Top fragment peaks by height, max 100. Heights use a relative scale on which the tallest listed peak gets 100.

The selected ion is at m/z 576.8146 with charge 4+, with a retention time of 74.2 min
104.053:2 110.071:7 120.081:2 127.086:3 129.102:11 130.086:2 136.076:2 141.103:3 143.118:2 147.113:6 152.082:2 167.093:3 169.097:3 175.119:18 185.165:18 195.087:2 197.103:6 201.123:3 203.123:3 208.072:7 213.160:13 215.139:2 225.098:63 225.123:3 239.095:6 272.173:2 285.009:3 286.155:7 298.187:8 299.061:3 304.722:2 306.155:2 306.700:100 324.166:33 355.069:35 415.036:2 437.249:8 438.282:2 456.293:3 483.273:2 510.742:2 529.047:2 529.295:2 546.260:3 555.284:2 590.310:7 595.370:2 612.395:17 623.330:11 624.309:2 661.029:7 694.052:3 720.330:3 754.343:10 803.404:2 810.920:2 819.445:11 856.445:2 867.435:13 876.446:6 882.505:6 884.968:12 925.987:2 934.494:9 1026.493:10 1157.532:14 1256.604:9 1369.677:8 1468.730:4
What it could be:
  SHVIVMGATNRPNSIDPALRR (90%)
Modified residues: none; Formula: C97H166N34O29S; Theoretical neutral mass: 2303.2281 Da; Precursor mass error: +0.5 ppm; Explained intensity: 64%; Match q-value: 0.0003; Measured neutral mass: 2303.229 Da; Stretches of unproven order: S1-H2, G7-D16, P17-R20
Fragment ions: imm M (104.053) | imm H (110.071) | internal PA-CO (141.103) | internal PA (169.097) | y1 (175.119) | internal VI-CO (185.165) | a2 (197.103) | internal SI (201.123) | internal VI (213.160) | b2 (225.098) | y5-NH3^2+ (298.187) | b3-H2O (306.155) | y5^2+ (306.700) | b3 (324.166) | b4 (437.249) | internal PALR (438.282) | y16^3+ (590.310) | y5-NH3 (595.370) | y5 (612.395) | y17^3+ (623.330) | y18^3+ (661.029) | y19^3+ (694.052) | y15-NH3^2+ (810.920) | y15^2+ (819.445) | y16-NH3^2+ (876.446) | y16^2+ (884.968) | y17-NH3^2+ (925.987) | y17^2+ (934.494)

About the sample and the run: The protease used was trypsin. The mass spectrometer used for acquisition was Q Exactive.